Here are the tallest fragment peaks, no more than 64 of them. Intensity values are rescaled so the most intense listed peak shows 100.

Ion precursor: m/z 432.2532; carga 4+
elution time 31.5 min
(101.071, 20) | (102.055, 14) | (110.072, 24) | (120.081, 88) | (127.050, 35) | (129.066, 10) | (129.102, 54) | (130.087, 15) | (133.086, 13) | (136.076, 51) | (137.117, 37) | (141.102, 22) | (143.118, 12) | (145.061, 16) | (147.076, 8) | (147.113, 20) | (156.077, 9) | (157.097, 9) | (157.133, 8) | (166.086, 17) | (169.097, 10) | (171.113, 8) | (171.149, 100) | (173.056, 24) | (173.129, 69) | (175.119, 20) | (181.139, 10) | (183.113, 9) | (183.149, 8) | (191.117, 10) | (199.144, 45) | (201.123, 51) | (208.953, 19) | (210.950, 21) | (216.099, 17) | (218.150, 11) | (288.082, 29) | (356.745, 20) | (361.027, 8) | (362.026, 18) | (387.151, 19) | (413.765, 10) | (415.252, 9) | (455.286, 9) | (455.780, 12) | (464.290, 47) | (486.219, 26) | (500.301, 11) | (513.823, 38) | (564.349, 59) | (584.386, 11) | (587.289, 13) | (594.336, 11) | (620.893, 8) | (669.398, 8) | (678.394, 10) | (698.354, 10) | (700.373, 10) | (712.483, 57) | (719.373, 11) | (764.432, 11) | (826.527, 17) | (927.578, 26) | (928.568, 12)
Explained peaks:
y1-H2O: 129.102
y1-NH3: 130.087
GD-CO internal: 145.061
y1: 147.113
VG internal: 157.097
a2: 171.149
GD internal: 173.056
b2: 199.144
y2-NH3: 201.123
TN internal: 216.099
y2: 218.150
GDD internal: 288.082
y6^2: 356.745
VGDD internal: 387.151
y7^2: 413.765
y8-H2O^2: 455.286
y8-NH3^2: 455.780
y8^2: 464.290
b5: 486.219
y9^2: 513.823
y10^2: 564.349
y11^2: 620.893
y12-H2O^2: 669.398
y6: 712.483
y14^2: 764.432
y7: 826.527
y8: 927.578
Likeliest peptide: VVGDDLTVTNPKRIAK (99%)
Modifications: none
Formula: C75H132N22O24
Theoretical neutral mass: 1724.9785 Da
Explained intensity: 53%
Backbone bonds with an ion: 9 of 15
Protein match: Alpha-enolase (ENO1, P06733)
Neutral mass: 1724.984 Da

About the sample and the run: The sample was obtained from Homo sapiens. Conditions of this sample: strain: MCF-7; material: cell lysate; method: SILAC, Q Exactive; silac pair: MCF-7 vs MCF-7 control. Peptides were fragmented with HCD.